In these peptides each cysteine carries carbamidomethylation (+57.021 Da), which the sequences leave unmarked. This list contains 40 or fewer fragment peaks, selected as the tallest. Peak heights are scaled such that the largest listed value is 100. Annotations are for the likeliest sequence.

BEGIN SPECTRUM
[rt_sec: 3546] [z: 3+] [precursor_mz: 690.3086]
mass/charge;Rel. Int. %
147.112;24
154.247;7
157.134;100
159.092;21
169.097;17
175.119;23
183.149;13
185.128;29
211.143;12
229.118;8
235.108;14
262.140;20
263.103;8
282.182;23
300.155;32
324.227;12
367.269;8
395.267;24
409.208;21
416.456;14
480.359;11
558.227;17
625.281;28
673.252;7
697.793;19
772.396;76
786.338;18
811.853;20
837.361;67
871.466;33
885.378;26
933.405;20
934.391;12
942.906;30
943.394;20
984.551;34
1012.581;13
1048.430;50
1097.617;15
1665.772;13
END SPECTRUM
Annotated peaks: 147.112: y(1) +K | 262.140: y(2) +D | 409.208: y(3) +F | 625.281: y(5) +SE | 837.361: y(7) +PD | 697.793: y(12)^2 | 811.853: y(14)^2 +LD | 885.378: y(15)^2 +F | 942.906: y(16)^2 +D | 185.128: b(2) +AL | 300.155: b(3) +D | 157.134: a(2) | 229.118: int LD | 235.108: int DF-CO | 263.103: int DF
Proposed sequence: ALDFLDNRDGDPDSEFDK
Confidence in the match: 0.99
Close rivals: n/a
Formula: C88H129N23O35 | Calculated monoisotopic mass: 2067.9021 Da | Error: +0.9 ppm | Explained intensity: 46% | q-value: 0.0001 | Protein match: peptidylprolyl isomerase (zda, Q7K3D4) | Position in protein: 218-235 | Species: Drosophila melanogaster | Observed mass: 2067.904 Da | Stretches of unproven order: A1-L2, L5-D6, N7-D11, P12-D13, S14-E15

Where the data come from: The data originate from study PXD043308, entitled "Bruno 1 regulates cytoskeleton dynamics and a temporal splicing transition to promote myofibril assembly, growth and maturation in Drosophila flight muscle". Taxon: Drosophila melanogaster. Experimental condition: material: flight muscle. For digestion, trypsin was used. Data were collected with HCD fragmentation on Q Exactive HF.